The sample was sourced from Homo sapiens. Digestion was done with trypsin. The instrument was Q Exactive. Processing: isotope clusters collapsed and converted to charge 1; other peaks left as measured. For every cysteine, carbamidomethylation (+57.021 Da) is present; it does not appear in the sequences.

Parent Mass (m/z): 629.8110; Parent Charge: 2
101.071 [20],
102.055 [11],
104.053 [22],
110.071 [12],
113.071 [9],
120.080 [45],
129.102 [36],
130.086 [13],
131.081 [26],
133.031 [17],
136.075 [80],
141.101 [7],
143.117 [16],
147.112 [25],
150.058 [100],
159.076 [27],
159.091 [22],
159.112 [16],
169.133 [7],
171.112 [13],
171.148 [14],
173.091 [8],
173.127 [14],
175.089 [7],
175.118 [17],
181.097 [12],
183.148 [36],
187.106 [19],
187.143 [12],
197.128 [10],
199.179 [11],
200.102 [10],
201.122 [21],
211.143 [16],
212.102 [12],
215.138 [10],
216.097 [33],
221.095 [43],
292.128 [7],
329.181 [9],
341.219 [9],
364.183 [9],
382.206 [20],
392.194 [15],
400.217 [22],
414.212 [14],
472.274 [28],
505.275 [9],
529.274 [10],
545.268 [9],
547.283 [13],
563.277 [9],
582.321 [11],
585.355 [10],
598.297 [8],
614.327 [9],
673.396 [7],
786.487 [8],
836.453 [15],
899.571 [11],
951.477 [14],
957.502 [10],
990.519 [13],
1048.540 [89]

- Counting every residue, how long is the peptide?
  A total of 12 residues.

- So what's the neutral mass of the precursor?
  That works out to 1257.607 Da: (m/z − 1.00728) × 2.

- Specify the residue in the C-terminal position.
  The residue is methionine (M).

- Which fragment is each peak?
  101.071 [imm(Q)] | 104.053 [imm(M)] | 120.080 [imm(F)] | 131.081 [a2] | 136.075 [imm(Y)] | 150.058 [y1] | 159.076 [b2] | 216.097 [b3] | 221.095 [y2] | 329.181 [b4] | 364.183 [SLY internal] | 382.206 [b5-H2O] | 400.217 [b5] | 529.274 [b6-H2O] | 547.283 [b6]

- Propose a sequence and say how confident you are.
  SAGLAFSLYQAM
Estimated confidence: almost certain, 99%
Could also be: none

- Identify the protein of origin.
  Serpin H1 (SERPINH1, P50454), residues 47 to 58.

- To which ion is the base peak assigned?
  m/z 150.058 corresponds to y1, i.e. the last residue (M), charge 1+.

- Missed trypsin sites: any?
  The peptide contains none.

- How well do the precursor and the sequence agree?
  Computed m/z 629.8105, giving +0.9 ppm error.